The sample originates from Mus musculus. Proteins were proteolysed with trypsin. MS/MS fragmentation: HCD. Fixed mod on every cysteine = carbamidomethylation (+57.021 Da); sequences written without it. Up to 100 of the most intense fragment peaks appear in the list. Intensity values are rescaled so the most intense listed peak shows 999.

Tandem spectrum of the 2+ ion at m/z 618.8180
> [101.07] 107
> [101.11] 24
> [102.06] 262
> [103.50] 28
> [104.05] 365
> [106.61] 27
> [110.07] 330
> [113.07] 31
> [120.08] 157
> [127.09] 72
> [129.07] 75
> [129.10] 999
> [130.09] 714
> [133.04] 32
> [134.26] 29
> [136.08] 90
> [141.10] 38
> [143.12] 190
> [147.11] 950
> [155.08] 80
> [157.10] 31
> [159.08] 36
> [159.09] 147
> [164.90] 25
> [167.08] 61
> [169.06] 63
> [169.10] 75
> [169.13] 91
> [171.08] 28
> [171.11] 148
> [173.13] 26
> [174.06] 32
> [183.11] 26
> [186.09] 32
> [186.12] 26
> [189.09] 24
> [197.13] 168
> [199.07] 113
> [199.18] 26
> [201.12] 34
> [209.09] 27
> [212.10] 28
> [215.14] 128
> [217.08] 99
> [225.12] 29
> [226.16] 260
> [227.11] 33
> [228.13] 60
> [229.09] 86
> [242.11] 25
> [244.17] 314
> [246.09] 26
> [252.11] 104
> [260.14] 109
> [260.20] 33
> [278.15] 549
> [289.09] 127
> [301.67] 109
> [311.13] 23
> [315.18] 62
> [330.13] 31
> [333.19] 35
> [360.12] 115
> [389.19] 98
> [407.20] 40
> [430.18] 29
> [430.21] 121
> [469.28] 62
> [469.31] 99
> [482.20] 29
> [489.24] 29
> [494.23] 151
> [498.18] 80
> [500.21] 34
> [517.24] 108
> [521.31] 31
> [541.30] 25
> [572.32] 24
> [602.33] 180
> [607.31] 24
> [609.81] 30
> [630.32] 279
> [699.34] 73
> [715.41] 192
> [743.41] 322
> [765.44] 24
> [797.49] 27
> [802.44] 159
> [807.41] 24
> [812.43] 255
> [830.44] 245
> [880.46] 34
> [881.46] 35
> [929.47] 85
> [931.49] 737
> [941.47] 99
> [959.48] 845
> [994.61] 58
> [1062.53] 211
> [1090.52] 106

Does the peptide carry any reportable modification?
Nope.

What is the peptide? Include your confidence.
ASRDSILSEMK
ID confidence: almost certain
Not ruled out: nothing close

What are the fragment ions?
ion	m/z
Imm-K	101.11
Imm-E	102.06
Imm-M	104.05
y1-H2O	129.10
y1-NH3	130.09
y1	147.11
b2	159.08
int SI-CO	173.13
int SI-H2O	183.11
int SE-CO	189.09
int SE-H2O	199.07
int SI	201.12
int SE	217.08
y2-H2O	260.14
y2	278.15
b3	315.18
y3-H2O	389.19
y3	407.20
b4	430.21
a5	489.24
y4	494.23
b5-NH3	500.21
b5	517.24
a6	602.33
y5	607.31
prec-H2O 2+	609.81
b6	630.32
a7	715.41
b7	743.41
a8	802.44
b8-H2O	812.43
b8	830.44
a9	931.49
b9-H2O	941.47
b9	959.48
a10	1062.53
b10	1090.52

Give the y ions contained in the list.
y1, y2, y3, y4 and y5.